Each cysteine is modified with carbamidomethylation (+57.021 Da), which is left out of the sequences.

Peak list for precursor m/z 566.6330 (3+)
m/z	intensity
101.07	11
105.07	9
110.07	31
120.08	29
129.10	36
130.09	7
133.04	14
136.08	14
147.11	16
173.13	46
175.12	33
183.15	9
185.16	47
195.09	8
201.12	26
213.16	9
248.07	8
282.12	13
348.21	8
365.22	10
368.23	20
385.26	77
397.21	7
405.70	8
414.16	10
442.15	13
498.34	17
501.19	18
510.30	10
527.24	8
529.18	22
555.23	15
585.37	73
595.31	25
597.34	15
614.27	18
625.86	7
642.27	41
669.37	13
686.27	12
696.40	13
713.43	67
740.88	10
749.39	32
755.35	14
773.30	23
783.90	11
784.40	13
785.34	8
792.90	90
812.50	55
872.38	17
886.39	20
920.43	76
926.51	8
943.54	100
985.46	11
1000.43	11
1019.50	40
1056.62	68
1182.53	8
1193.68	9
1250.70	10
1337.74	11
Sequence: ISCSGHLMVQSLPIR
Estimated confidence: 99%
Chemical formula: C72H124N22O21S2 | Mass error: +1.1 ppm | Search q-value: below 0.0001 | Species: Homo sapiens
Ions assigned:
175.12: y1
385.26: y3
498.34: y4
585.37: y5
713.43: y6
812.50: y7
943.54: y8
1056.62: y9
1193.68: y10
597.34: y10++
1250.70: y11
625.86: y11++
1337.74: y12
669.37: y12++
749.39: y13++
792.90: y14++
201.12: b2
642.27: b6
755.35: b7
886.39: b8
985.46: b9
368.23: y3-NH3
696.40: y6-NH3
348.21: y6-H2O++
926.51: y8-NH3
740.88: y13-NH3++
783.90: y14-H2O++
1182.53: b11-H2O
173.13: a2
614.27: a6
195.09: int GH
248.07: int SC
282.12: int SGH
442.15: int CSGH
101.07: immonium Q
110.07: immonium H
133.04: immonium C(cam)
784.40: y14-H2O++ isotope

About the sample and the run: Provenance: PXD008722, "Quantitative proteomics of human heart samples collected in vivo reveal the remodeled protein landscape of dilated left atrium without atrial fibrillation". organism=Homo sapiens. Sample conditions: material: right atrium biopsy; clinical group: mitral valve regurgitation; fraction: 5. Protease: trypsin. MS2 spectra: HCD, acquired on Q Exactive.